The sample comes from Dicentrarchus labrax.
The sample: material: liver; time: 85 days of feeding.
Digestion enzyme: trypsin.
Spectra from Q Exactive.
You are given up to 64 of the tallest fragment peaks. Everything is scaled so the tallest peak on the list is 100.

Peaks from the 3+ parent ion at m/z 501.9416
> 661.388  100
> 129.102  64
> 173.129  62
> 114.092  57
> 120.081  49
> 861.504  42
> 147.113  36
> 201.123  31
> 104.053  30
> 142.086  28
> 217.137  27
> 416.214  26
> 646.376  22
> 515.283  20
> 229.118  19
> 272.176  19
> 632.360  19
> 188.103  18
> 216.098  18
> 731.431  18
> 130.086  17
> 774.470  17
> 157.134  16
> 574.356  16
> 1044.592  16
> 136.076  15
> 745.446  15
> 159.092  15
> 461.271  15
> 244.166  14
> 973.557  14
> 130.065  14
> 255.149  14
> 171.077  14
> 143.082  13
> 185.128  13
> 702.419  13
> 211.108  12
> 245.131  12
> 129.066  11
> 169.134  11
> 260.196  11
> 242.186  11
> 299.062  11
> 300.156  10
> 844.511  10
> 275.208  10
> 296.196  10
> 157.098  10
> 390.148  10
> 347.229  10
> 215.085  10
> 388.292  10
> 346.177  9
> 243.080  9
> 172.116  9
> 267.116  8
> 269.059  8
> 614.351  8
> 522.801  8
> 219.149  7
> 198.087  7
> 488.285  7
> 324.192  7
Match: NTMLAELVEDLKK
P(correct): 85%
Competing matches: none of these (15%)
Mods: none
Theoretical neutral mass: 1502.8014 Da
Precursor error: +1.0 ppm
Share of listed intensity explained: 25%
Backbone bonds with an ion: 9 of 12
Interpreted peaks:
104.053: M immonium
129.102: y1-H2O
130.086: y1-NH3
147.113: y1
188.103: a2
198.087: b2-H2O
216.098: b2
275.208: y2
388.292: y3
522.801: y9++
614.351: y5-H2O
632.360: y5
731.431: y6
844.511: y7
973.557: y8
1044.592: y9